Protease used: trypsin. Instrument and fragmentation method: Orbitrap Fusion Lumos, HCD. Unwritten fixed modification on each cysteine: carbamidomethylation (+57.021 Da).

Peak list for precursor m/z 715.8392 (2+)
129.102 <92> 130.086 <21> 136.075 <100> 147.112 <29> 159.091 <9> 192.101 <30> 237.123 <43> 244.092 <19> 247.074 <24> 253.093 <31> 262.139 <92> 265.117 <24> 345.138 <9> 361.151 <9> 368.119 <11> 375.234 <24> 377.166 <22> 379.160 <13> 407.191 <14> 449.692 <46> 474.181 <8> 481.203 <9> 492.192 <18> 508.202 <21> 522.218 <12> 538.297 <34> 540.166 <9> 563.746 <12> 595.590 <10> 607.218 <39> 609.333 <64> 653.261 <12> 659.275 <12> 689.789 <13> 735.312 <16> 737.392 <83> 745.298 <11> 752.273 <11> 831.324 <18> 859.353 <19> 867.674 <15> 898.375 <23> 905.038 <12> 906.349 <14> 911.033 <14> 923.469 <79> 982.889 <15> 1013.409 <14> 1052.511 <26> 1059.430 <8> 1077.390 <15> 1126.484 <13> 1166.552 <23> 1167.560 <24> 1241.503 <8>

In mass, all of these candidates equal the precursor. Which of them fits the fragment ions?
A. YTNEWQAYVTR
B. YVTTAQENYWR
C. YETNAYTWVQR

The peptide is YTNEWQAYVTR (A).

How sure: almost certain
Annotation: 136.075 is imm Y | 159.091 is imm W | 237.123 is a2 | 265.117 is b2 | 345.138 is TNE internal | 361.151 is b3-H2O | 375.234 is y3 | 379.160 is b3 | 508.202 is b4 | 538.297 is y4 | 609.333 is y5 | 737.392 is y6 | 923.469 is y7 | 1052.511 is y8 | 1166.552 is y9 | 1167.560 is y9+i